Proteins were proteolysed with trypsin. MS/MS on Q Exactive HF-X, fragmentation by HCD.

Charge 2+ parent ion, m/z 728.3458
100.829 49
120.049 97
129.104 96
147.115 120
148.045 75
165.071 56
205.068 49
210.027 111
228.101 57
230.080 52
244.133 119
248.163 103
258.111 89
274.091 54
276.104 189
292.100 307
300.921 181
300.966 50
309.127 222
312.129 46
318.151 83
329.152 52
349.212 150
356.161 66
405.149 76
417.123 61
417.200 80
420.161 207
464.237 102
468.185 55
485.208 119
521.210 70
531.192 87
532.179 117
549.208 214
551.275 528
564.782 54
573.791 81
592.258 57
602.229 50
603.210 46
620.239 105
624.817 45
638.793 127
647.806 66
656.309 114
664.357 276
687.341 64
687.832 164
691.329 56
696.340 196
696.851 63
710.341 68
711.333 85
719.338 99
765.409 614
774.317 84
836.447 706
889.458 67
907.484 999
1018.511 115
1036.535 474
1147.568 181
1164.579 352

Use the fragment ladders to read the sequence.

The neutral mass calculated from the precursor m/z 728.3458 and charge 2+ is 1454.677 Da.

y ladder as read from the C-terminus, with water plus a proton (19.018) as the base:
y1 147.115: +128.097 = K
y2 248.163: +101.048 = T
y3 349.212: +101.049 = T
y4 464.237: +115.025 = D
y5 551.275: +87.038 = S
y6 664.357: +113.082 = L/I
y7 765.409: +101.052 = T
y8 836.447: +71.038 = A
y9 907.484: +71.037 = A
y10 1036.535: +129.051 = E
y11 1164.579: +128.044 = Q
The last y ion falls 291.11 short of MH+, which corresponds to a gap that fits Q + Y (order open)

b ladder from the N-terminus, baseline proton = 1.007:
b? 292.100: +291.093 = a gap (residues unknown)
b? 420.161: +128.061 = Q
b? 549.208: +129.047 = E
b? 620.239: +71.031 = A

That gives (291.093 Da)QEAATLSDTTK; these steps do not settle the rest. I and L are not distinguished.

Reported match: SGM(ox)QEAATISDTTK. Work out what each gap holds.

Gap 291.093 -> SGM(ox) (291.089)
Its calculated mass is 1454.656 Da, and the precursor gives 1454.677.

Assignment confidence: 0.99
What each peak is: 129.104 (y1-H2O); 147.115 (y1); 205.068 (int GM(ox)); 228.101 (b3-CH4SO); 244.133 (int AAT); 248.163 (y2); 258.111 (int QE); 274.091 (b3-H2O); 276.104 (int M(ox)Q); 292.100 (b3); 329.152 (int QEA); 349.212 (y3); 356.161 (b4-CH4SO); 405.149 (int M(ox)QE); 417.200 (int TISD); 420.161 (b4); 464.237 (y4); 485.208 (b5-CH4SO); 521.210 (a5); 531.192 (b5-H2O); 532.179 (b5-NH3); 549.208 (b5); 551.275 (y5); 573.791 (y11-H2O++); 602.229 (b6-H2O); 603.210 (b6-NH3); 620.239 (b6); 647.806 (y12-NH3++); 656.309 (y12++); 664.357 (y6); 696.340 (precursor-CH4SO++); 719.338 (precursor-H2O++); 765.409 (y7); 774.317 (b8-H2O); 836.447 (y8); 889.458 (y9-H2O); 907.484 (y9); 1018.511 (y10-H2O); 1036.535 (y10); 1147.568 (y11-NH3); 1164.579 (y11)